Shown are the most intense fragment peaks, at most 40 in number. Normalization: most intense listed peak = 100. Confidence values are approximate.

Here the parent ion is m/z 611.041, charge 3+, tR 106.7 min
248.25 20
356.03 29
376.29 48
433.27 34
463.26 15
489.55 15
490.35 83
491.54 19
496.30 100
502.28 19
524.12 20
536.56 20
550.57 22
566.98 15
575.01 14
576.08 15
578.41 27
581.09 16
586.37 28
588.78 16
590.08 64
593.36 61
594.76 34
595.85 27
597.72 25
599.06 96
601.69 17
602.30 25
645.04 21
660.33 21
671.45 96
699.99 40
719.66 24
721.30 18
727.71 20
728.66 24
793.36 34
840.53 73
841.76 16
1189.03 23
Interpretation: [+229.1629]-VVDLLAPYAK[+42.0106]GGK[+229.1629] - high, 99%
Mods: a TMT 6/10/11-plex tag on the N-terminus, acetylation on K10 and a TMT 6/10/11-plex tag on K13; Calculated mass: 1830.1021 Da; Intensity explained: 45%; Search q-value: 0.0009; Protein match: ATP synthase F(1) complex subunit beta, mitochondrial (ATP5F1B, P06576); Species: Homo sapiens; Measured neutral mass: 1830.101 Da; Order taken from the database: V1-D3, L5-A6, P7-A9
Fragment ions:
y1 376.29
y2 433.27
y3 490.35
y3 13C 491.54
y7^2 496.30
b9^2 586.37
y9^2 588.78
y10^2 645.04
y4 660.33
b10^2 671.45
b11^2 699.99
b12^2 728.66
b6 840.53

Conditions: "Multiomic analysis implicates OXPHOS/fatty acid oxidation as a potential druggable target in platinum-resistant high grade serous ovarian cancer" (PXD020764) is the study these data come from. Sample origin: Homo sapiens. Sample details: material: cells; health: high grade serous ovarian cancer; extract: acetyl-lysine peptide enrichment (acetylome); multiplexed conditions: cell line pairs (platinum-sensitive and resistant), carboplatin 8 h, 24 h or vehicle, plus bridge channel. Cleaved with trypsin. Acquisition details: instrument Orbitrap Fusion, fragmentation CID. Expect fragment mass errors of up to 0.5 m/z.